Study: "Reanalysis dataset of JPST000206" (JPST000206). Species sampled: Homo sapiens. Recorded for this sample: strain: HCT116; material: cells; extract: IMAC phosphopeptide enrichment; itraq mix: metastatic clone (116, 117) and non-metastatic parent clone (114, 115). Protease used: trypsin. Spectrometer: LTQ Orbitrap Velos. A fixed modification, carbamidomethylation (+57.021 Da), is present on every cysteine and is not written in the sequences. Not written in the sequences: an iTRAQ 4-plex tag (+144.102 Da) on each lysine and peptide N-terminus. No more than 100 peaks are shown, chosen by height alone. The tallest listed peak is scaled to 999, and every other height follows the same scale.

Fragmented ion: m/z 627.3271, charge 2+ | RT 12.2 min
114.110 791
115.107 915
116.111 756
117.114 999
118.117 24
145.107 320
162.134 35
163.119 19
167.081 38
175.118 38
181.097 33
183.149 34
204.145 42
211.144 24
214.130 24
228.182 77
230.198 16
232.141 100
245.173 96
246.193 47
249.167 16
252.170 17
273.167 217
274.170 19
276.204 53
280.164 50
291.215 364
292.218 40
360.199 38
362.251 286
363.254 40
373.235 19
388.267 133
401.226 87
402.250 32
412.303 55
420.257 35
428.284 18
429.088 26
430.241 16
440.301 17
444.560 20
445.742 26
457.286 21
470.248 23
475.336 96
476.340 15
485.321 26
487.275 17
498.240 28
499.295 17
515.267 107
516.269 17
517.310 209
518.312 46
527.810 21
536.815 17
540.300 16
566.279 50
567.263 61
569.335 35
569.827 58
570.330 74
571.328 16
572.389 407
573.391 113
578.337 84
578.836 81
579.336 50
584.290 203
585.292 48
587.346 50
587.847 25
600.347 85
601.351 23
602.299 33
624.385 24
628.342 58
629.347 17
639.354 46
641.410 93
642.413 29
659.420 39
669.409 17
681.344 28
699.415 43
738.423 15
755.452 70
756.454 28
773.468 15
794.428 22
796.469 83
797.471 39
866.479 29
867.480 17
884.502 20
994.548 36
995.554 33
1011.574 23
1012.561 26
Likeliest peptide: QQNS[Phospho]PLAK (secure)
Modified residues: phosphorylation on S4; Chemical formula: C45[13C]6H89N14[15N]2O18P; Bonds covered: 7 of 7; Measured neutral mass: 1252.640 Da; Residues the ladder does not order: none
Peak labels: [(114.110, "tag reporter"), (115.107, "tag reporter"), (116.111, "tag reporter"), (117.114, "tag reporter"), (118.117, "tag reporter M+1"), (145.107, "tag ion"), (183.149, "internal PL-CO"), (211.144, "internal PL"), (245.173, "a1"), (273.167, "b1"), (274.170, "b1 M+1"), (291.215, "y1"), (292.218, "y1 M+1"), (362.251, "y2"), (363.254, "y2 M+1"), (373.235, "a2"), (401.226, "b2"), (475.336, "y3"), (476.340, "y3 M+1"), (487.275, "a3"), (498.240, "b3-NH3"), (515.267, "b3"), (516.269, "b3 M+1"), (572.389, "y4"), (573.391, "y4 M+1"), (578.337, "precursor-H3PO4²⁺"), (578.836, "precursor-H3PO4²⁺ M+1"), (579.336, "precursor-H3PO4²⁺ M+2"), (584.290, "b4-H3PO4"), (585.292, "b4-H3PO4 M+1"), (641.410, "y5-H3PO4"), (642.413, "y5-H3PO4 M+1"), (681.344, "b5-H3PO4"), (755.452, "y6-H3PO4"), (756.454, "y6-H3PO4 M+1"), (794.428, "b6-H3PO4")]